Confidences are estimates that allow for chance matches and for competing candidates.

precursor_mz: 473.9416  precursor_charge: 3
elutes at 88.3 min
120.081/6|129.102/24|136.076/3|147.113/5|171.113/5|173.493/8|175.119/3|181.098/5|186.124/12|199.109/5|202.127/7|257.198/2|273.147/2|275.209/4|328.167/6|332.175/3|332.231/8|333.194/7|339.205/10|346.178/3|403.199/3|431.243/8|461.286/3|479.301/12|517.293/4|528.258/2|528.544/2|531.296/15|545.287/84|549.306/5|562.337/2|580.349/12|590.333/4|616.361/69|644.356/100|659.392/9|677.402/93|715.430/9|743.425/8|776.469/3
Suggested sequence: [+27.9949]-RFVNVVPTFGKK
Certainty: 85%
Other candidates: other, probability 15%
Mods: formylation on the N-terminus
Calculated mass: 1418.8034 Da
Precursor mass error: -0.3 ppm
Matched intensity: 94%
Cleavages seen: 10 of 11
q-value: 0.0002
From protein: Ubiquitin-like FUBI-ribosomal protein eS30 fusion protein (FAU, P62861)
Species: Homo sapiens
Precursor neutral mass: 1418.803 Da
Order not fixed by the main ion series: R1-F2
Matched peaks: y1 147.113 | y2 275.209 | y3 332.231 | y4 479.301 | y5 580.349 | y6 677.402 | y6^2 339.205 | y7 776.469 | b2 332.175 | b3 431.243 | b4 545.287 | b4^2 273.147 | b5 644.356 | b6 743.425 | y1-18 129.102 | y2-18 257.198 | y5-18 562.337 | y6-18 659.392 | b4-17 528.258 | a4 517.293 | a5 616.361 | a6 715.430 | int. PT-28 171.113 | int. PT-18 181.098 | int. GK 186.124 | int. PT 199.109 | int. PTF-18 328.167 | int. FGK 333.194 | int. PTF 346.178 | int. PTFG 403.199 | int. PTFGK 531.296 | imm F 120.081

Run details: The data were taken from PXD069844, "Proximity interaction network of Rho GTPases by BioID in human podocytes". This sample is of Homo sapiens origin. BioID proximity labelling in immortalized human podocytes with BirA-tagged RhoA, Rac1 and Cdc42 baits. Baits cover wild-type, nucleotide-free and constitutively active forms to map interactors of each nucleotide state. Conditions of this sample: material: immortalized podocytes, streptavidin pulldown; treatment: BioID bait Cdc42; genotype: wild type. The peptides result from digestion with trypsin. MS instrument: Orbitrap Fusion.